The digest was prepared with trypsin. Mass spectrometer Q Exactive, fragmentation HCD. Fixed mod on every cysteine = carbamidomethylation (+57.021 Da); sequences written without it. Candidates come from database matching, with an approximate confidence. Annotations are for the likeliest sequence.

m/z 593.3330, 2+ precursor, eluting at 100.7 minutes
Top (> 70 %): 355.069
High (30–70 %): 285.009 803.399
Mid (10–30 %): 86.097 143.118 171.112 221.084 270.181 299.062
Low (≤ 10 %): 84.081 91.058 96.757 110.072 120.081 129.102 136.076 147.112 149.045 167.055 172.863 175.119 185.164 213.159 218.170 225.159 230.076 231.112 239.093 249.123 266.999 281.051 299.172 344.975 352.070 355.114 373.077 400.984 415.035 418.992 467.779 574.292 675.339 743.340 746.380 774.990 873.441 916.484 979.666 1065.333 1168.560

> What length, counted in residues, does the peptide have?
13 residues.

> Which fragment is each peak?
175.12: y1 +R
574.29: y6
675.34: y7 +T
746.38: y8 +A
803.40: y9 +G
916.48: y10 +I
171.11: b2 +AV
270.18: b3 +V
143.12: a2
86.10: imm. L/I

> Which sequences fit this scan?
AVVIGATGPTGSR
Conf.: 0.99
Alternative assignments: nothing close

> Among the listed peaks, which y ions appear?
y1, y6, y7, y8, y9 and y10.

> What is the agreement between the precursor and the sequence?
Theory gives m/z 593.3329; the error is then +0.1 ppm.

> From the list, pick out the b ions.
b2 and b3.